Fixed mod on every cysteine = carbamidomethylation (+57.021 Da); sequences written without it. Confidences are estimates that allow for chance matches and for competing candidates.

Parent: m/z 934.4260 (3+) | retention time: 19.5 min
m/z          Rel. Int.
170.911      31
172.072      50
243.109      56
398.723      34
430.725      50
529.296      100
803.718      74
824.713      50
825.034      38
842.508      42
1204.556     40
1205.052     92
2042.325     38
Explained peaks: {"b2": 172.072, "b3": 243.109, "y7-CH4SO²⁺": 398.723, "y7²⁺": 430.725}
Peptide call: GNASPGAATHDSLSDYGPQDSRPTPM(ox)R [weak, 60%]; else something unlisted [weak, 40%]

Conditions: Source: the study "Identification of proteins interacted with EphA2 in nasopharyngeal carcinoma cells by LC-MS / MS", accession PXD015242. Derived from Homo sapiens. The proteins had been digested by trypsin. The spectra come from Q Exactive, and fragmentation was by HCD.